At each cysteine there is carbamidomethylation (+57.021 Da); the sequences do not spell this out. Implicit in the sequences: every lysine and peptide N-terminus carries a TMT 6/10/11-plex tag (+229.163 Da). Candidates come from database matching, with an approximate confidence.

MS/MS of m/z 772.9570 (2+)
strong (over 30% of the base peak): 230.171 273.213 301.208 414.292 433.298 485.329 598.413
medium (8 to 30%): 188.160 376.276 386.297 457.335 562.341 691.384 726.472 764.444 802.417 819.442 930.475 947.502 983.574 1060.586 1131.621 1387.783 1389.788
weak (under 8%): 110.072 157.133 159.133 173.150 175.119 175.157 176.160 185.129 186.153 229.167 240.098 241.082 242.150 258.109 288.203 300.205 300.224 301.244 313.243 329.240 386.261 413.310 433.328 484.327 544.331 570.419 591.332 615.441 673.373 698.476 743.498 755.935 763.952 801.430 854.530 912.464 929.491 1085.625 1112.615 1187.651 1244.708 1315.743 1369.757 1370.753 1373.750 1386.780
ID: ALALQQEEGK [firm]
Modifications: only the fixed ones
Precursor mass error: +1.2 ppm
Bond coverage: 9 of 9
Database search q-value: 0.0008
Marked peaks:
230.171 → tag ion
485.329 → b3+
301.208 → b1+
414.292 → b2+
433.298 → y2+
273.213 → a1+
598.413 → b4+
562.341 → y3+
726.472 → b5+
376.276 → y1+
691.384 → y4+
819.442 → y5+
1060.586 → y7+
930.475 → y6-NH3+
386.297 → a2+
1131.621 → y8+
457.335 → a3+
947.502 → y6+
802.417 → y5-NH3+
983.574 → b7+
764.444 → parent-NH3++
854.530 → b6+
1244.708 → y9+
801.430 → y5-H2O+
929.491 → y6-H2O+
570.419 → a4+
1112.615 → b8+
544.331 → y3-H2O+
673.373 → y4-H2O+
698.476 → a5+
185.129 → int LA
240.098 → int QE-H2O
242.150 → int LQ
157.133 → int LA-CO
258.109 → int QE
763.952 → parent-H2O++

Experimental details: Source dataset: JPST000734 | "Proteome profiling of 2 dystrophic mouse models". The sample was obtained from Mus musculus. Experimental condition: strain: C57BL/6 background; material: tibialis anterior muscle; health: mixed: healthy and Duchenne muscular dystrophy models; time: 80 weeks of age; multiplexed genotypes: wild type, mdx, mdx52 (3 mice each); fraction: IEF fraction 59. enzyme=trypsin. Mass spectrometer: Q Exactive. Fragmentation method: HCD.